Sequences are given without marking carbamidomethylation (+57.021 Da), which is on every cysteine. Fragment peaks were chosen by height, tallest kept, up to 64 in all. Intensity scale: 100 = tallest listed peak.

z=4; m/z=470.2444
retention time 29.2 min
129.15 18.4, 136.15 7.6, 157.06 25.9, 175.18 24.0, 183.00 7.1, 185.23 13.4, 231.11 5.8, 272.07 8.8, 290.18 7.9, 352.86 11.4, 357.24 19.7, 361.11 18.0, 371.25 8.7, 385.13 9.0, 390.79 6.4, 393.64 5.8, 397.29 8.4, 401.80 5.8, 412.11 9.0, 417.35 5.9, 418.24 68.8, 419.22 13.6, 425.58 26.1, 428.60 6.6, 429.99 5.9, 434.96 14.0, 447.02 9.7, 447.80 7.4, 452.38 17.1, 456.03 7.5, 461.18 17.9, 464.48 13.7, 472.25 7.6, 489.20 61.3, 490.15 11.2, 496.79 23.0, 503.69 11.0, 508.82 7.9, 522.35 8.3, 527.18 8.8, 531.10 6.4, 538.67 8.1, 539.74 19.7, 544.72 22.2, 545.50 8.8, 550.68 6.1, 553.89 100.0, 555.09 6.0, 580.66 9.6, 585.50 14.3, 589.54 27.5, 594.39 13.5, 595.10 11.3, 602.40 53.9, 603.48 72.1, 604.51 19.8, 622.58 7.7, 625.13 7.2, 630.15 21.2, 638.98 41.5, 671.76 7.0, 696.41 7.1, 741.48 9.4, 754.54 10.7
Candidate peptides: {"EALRDHQAANVALAGGER": 0.99}
Mods: none
Formula: C77H128N28O27
Theoretical neutral mass: 1876.9504 Da
Mass error: -1.0 ppm
Backbone bonds with an ion: 8 of 17
Protein match: DUF305 domain-containing protein (BK022_10350, A0A1S1P4X6)
Measured neutral mass: 1876.948 Da
Fragment annotation: 553.89 = b(10)++, 603.48 = b(11)++, 418.24 = y(4), 489.20 = y(5), 602.40 = y(6), 638.98 = b(12)++, 175.18 = y(1), 496.79 = b(9)++, 361.11 = y(3), 452.38 = b(4)-H2O or b(8)-H2O++, 419.22 = y(4) M+1, 490.15 = y(5) M+1, 754.54 = y(8)-H2O, 472.25 = y(5)-NH3

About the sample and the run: The sample under study is from Methylorubrum extorquens PA1. Sample details: strain: PA1; material: bacterial cells; setting: in planta (Arabidopsis thaliana phyllosphere). The proteins were cleaved with trypsin. Tandem mass spectra were obtained on Orbitrap Fusion by means of HCD fragmentation. Fragment tolerance: 0.5 m/z.